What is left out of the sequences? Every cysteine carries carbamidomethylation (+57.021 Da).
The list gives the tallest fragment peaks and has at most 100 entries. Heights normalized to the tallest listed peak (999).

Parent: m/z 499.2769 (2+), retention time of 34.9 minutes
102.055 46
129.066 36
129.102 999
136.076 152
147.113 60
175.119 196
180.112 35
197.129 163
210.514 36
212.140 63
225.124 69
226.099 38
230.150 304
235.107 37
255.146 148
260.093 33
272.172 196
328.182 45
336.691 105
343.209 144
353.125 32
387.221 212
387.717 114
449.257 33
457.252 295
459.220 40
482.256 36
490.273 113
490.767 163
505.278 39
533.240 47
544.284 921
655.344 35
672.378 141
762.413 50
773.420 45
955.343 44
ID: [-17.0265]-QLTKSNAPR (99%)
Mods: cyclisation to pyroglutamate on the N-terminus; Cleavages seen: 7 of 8; Neutral mass: 996.539 Da; Residues whose order the peaks leave open: Q1-L2
Peak annotations:
  544.28 y5
  230.15 internal TK
  457.25 y4
  387.22 y7^2+
  272.17 y2
  175.12 y1
  197.13 a2
  490.77 precursor-17^2+
  255.15 y2-17
  343.21 y3
  672.38 y6
  490.27 precursor-18^2+
  336.69 y6^2+
  225.12 b2
  212.14 internal TK-18
  773.42 y7
  328.18 y6-17^2+
  655.34 b6

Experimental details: The sample is from Homo sapiens. The peptides come from proteins digested with trypsin. Acquired with HCD fragmentation.